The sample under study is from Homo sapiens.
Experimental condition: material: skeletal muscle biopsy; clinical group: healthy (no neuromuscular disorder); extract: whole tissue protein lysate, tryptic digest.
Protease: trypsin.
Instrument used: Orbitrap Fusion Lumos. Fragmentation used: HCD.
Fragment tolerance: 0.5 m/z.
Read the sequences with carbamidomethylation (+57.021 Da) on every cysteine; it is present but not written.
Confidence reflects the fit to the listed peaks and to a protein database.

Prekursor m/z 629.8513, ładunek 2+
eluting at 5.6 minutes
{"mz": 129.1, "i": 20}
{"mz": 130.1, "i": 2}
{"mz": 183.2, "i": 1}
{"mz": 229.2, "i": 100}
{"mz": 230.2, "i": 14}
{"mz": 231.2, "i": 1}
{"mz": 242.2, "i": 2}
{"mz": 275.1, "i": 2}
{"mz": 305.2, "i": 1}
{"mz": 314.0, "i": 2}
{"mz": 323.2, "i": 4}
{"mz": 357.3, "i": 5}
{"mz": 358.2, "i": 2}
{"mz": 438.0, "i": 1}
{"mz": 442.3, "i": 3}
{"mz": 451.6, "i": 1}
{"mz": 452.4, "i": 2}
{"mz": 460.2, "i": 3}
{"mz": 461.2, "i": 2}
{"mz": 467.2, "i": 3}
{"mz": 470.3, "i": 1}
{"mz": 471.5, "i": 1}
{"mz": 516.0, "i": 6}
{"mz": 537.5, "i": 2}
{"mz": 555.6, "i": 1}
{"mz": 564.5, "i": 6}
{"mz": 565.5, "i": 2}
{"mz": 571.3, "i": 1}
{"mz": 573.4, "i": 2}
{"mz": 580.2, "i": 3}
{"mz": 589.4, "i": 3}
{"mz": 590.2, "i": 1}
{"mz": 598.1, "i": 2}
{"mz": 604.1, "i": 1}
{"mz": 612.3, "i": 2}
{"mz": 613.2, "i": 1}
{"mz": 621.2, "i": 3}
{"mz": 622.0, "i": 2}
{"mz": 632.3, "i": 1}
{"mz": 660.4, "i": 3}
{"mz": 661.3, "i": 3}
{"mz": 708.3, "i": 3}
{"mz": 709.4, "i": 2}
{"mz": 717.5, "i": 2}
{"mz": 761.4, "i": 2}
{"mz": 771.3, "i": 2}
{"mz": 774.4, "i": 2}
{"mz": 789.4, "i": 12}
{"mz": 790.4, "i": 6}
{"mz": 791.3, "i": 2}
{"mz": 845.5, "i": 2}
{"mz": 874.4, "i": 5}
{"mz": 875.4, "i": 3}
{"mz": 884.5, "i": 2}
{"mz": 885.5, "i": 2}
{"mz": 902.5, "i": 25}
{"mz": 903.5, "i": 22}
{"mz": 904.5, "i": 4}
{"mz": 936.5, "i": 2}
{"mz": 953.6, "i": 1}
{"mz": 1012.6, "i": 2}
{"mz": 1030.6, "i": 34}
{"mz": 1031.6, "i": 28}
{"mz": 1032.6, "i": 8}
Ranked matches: {"KGHHEAEIKPL": "50%", "KGHHEAELKPL": "50%"}
I/L variants: identical fragment masses.
Measured neutral mass: 1257.688 Da
Peak labels (best match): 229.2 y2, 323.2 b3, 357.3 y3, 358.2 y3 M+1, 442.3 b4-H2O, 460.2 b4, 537.5 y9 2+, 589.4 b5, 590.2 b5 M+1, 660.4 b6, 771.3 b7-H2O, 789.4 b7, 790.4 b7 M+1, 874.4 a8, 884.5 b8-H2O, 902.5 b8, 1030.6 b9, 1031.6 b9 M+1